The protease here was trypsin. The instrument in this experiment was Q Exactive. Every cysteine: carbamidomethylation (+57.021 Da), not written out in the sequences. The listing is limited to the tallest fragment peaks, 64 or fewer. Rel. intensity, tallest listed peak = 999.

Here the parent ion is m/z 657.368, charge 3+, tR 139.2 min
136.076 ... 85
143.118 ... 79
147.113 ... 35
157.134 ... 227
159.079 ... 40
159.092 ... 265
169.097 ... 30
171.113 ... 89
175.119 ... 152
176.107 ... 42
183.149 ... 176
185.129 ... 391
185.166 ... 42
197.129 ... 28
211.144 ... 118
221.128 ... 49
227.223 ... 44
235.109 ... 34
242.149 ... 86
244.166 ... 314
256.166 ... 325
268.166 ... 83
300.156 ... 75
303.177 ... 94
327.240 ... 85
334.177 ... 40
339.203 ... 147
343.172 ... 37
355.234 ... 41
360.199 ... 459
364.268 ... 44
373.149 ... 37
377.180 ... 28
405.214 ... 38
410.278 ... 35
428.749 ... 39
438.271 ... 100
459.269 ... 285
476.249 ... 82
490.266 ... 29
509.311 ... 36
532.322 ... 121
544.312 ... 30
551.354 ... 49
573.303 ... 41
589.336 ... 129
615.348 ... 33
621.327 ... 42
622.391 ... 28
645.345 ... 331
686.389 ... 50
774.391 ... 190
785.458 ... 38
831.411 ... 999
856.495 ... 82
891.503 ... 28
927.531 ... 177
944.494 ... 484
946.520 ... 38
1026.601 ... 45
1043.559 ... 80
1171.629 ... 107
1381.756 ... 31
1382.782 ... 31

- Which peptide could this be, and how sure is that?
  LAAVYAPIGAVIGEWVGGAR
Confidence in the match: high

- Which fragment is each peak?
  y8 at 831.411; y9 at 944.494; y4 at 360.199; b2 at 185.129; y6 at 645.345; b3 at 256.166; y5 at 459.269; Imm-W at 159.092; a2 at 157.134; y7 at 774.391; b10 at 927.531; int. PI-CO at 183.149; y1 at 175.119; int. APIG at 339.203; b6 at 589.336; int. PI at 211.144; y12 at 1171.629; int. PIGAV at 438.271; y3 at 303.177; int. AV at 171.113; int. AAV at 242.149; a4 at 327.240; Imm-Y at 136.076; int. PIG at 268.166; b9 at 856.495; y10 at 1043.559; int. AV-CO at 143.118; int. IGE at 300.156; b7 at 686.389; int. PIGAVI at 551.354; b11 at 1026.601; b4 at 355.234; int. AVY at 334.177; int. AAVY at 405.214; y4-NH3 at 343.172; int. GEW at 373.149; int. YA at 235.109; y14 at 1381.756; int. AP at 169.097

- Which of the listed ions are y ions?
  y1, y3, y4, y5, y6, y7, y8, y9, y10, y12 and y14.

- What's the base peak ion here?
  For m/z 831.411, the assignment is y8: the last 8 residues (GEWVGGAR), charge 1+.

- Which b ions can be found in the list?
  b2, b3, b4, b6, b7, b9, b10 and b11.

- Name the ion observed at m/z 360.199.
  That's y4 at m/z 360.199, in other words the last 4 residues (GGAR), charge 1+.